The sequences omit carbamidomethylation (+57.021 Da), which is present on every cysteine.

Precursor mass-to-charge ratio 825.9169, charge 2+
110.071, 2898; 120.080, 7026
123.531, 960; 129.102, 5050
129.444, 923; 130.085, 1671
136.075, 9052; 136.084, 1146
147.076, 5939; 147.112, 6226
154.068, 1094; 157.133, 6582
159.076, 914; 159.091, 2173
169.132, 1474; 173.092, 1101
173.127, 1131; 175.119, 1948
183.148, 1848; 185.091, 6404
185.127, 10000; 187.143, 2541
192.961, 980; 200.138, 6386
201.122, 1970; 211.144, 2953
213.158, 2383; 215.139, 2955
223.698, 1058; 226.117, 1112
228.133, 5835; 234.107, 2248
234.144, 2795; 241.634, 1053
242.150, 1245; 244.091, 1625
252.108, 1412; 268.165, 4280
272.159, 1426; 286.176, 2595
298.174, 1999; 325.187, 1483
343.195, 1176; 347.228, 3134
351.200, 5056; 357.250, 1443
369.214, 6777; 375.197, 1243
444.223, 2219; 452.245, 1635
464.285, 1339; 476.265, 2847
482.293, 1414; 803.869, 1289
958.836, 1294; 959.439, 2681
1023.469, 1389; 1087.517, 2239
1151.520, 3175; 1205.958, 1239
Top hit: ALTTLGADDAM(ox)VELSK - very strong, 99%
Modifications: oxidation on M11 | Precursor mass error: +0.6 ppm | Bond coverage: 8 of 15 | Neutral mass: 1649.819 Da | Residues whose order the peaks leave open: A1-L2, T4-L5, G6-A7, D8-V12
Peak labels: y(1) = 147.11; y(2) = 234.14; y(3) = 347.23; y(4) = 476.27; y(9) = 1023.47; y(11) = 1151.52; b(2) = 185.13; b(3) = 286.18; y(1)-H2O = 129.10; y(1)-NH3 = 130.09; y(11)-CH4SO = 1087.52; b(3)-H2O = 268.17; b(4)-H2O = 369.21; b(5)-H2O = 482.29; a(2) = 157.13; int. LGA = 242.15; int. GAD = 244.09; int. TLG = 272.16; int. TLGA = 343.20

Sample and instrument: Enzyme used for proteolysis: trypsin. Data acquired on Q Exactive. Fragment m/z values are singly charged equivalents where a charge could be assigned, and as recorded otherwise.